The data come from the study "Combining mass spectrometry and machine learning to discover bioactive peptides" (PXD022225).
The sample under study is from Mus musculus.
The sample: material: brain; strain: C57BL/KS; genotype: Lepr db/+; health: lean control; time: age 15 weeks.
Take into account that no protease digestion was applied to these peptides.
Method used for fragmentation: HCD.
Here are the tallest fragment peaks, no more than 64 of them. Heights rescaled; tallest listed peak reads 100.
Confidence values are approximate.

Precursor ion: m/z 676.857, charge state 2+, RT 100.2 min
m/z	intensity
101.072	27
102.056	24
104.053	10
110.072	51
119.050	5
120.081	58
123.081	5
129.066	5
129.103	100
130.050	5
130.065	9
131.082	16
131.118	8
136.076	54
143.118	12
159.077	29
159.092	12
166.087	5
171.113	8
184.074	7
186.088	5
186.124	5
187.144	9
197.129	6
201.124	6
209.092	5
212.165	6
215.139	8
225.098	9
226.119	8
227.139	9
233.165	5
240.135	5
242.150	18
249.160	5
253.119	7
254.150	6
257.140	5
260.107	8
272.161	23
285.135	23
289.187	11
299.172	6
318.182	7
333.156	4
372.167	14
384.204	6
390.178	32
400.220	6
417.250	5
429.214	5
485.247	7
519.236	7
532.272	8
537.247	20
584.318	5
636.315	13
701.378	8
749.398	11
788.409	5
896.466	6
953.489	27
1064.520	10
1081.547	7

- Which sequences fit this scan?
  TGLQGFLVFHSF, probability 99%

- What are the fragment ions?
  y(1) (166.087), y(2) (253.119), y(3) (390.178), y(4) (537.247), y(5) (636.315), y(6) (749.398), y(7) (896.466), y(8) (953.489), y(9) (1081.547), b(2) (159.077), b(3) (272.161), b(4) (400.220), y(3)-H2O (372.167), y(4)-H2O (519.236), y(9)-NH3 (1064.520), y(9)-H2O++ (532.272), b(3)-H2O (254.150), a(2) (131.082), internal-GL-CO (143.118), internal-GL (171.113), internal-QG (186.088), internal-HS (225.098), internal-LQ (242.150), internal-FH-CO (257.140), internal-FH (285.135), internal-GLQ (299.172), internal-GFL (318.182), internal-QGF (333.156), internal-VFH (384.204), internal-GFLV (417.250), immonium Q (101.072), immonium H (110.072), immonium F (120.081)

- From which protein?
  Tubulin alpha-1A chain (Tuba1a, P68369), residues 130 to 141 (other genes whose proteins hold it: 4).

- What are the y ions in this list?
  y1, y2, y3, y4, y5, y6, y7, y8 and y9.

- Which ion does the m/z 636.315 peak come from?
  The ion y(5) gives the peak at m/z 636.315; it corresponds to the last 5 residues (VFHSF), charge 1+.

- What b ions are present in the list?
  b2, b3 and b4.